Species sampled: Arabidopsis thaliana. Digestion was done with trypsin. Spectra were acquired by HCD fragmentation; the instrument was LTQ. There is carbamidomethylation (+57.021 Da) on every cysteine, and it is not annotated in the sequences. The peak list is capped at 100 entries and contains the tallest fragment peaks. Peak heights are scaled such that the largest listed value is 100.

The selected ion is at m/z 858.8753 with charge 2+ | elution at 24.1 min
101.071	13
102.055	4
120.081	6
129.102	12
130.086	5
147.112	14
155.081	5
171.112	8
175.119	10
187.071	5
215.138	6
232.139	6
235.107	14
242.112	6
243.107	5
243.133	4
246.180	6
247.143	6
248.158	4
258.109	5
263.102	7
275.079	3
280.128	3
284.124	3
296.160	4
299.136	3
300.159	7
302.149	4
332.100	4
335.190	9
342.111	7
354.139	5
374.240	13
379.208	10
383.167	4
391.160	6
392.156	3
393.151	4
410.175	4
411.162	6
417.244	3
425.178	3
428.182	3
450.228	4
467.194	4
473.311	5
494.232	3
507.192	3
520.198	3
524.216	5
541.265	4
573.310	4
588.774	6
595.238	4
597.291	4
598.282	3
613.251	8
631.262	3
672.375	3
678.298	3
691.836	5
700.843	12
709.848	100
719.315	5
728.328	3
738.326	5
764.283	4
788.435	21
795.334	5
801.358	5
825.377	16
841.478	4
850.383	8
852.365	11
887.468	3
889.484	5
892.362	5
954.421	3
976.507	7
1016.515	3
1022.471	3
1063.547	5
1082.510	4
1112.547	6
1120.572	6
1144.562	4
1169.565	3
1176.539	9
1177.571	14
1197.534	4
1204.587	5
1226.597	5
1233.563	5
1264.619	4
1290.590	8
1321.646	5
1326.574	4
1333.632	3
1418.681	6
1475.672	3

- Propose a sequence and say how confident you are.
  DFQEDKEPMFDSTK (99%)

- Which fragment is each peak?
  immonium Q 101.071 | immonium E 102.055 | immonium F 120.081 | y1-18 129.102 | y1-17 130.086 | y1 147.112 | a2 235.107 | y2 248.158 | b2 263.102 | y3 335.190 | b3 391.160 | b4 520.198 | y5 597.291 | y12-17(2+) 719.315 | y6 728.328 | y13(2+) 801.358 | y7 825.377 | b7 892.362 | y8 954.421 | y9 1082.510 | y10 1197.534 | y11 1326.574

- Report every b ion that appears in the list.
  b2, b3, b4 and b7.

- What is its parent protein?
  Argininosuccinate lyase, chloroplastic (At5g10920, Q9LEU8), residues 376 to 389; the same sequence is also encoded elsewhere (other genes: 2).

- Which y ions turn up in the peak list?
  y1, y2, y3, y5, y6, y7, y8, y9, y10, y11 and y13.